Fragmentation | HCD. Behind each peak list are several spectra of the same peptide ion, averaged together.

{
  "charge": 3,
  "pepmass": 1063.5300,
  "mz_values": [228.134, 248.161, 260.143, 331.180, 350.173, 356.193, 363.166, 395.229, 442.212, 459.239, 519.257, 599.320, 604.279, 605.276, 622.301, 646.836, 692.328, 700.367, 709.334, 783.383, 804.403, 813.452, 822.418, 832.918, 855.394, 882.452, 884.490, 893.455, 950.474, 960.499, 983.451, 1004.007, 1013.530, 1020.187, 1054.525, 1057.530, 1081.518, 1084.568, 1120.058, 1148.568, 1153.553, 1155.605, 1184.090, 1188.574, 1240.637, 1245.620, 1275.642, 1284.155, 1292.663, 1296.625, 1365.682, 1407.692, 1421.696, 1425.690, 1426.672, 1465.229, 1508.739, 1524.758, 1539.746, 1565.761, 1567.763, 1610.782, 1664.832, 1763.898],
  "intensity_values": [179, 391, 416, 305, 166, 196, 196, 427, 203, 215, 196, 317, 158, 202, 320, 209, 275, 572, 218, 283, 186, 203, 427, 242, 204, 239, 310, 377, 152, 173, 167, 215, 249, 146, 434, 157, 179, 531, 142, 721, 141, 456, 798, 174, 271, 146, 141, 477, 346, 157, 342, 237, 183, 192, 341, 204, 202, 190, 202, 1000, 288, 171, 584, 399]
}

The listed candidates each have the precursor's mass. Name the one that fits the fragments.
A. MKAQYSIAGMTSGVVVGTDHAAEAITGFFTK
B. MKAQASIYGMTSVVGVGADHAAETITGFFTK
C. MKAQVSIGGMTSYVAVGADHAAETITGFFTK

It is A, MKAQYSIAGMTSGVVVGTDHAAEAITGFFTK. Matched b and y ion counts: 40 for A, 25 for B and 17 for C.

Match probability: 99%
Fragment assignments: 248.16 -> y2, 260.14 -> b2, 331.18 -> b3, 363.17 -> internal AQY, 395.23 -> y3, 442.21 -> b4-NH3, 459.24 -> b4, 599.32 -> y5, 605.28 -> b5-NH3, 622.30 -> b5, 646.84 -> y12++, 700.37 -> y6, 709.33 -> b6, 783.38 -> y15++, 804.40 -> b7-H2O, 813.45 -> y7, 822.42 -> b7, 832.92 -> y16++, 882.45 -> y17++, 884.49 -> y8, 893.46 -> b8, 950.47 -> b9, 960.50 -> y19++, 1004.01 -> y20++, 1013.53 -> y9, 1057.53 -> p-H2O+++, 1081.52 -> b10, 1084.57 -> y10, 1120.06 -> y22++, 1148.57 -> y23++, 1155.61 -> y11, 1184.09 -> y24++, 1188.57 -> b24++, 1240.64 -> y25++, 1275.64 -> y12-NH3, 1284.16 -> y26++, 1292.66 -> y12, 1365.68 -> y27++, 1407.69 -> y13, 1425.69 -> b14, 1465.23 -> y29++, 1508.74 -> y14, 1524.76 -> b15, 1565.76 -> y15, 1664.83 -> y16, 1763.90 -> y17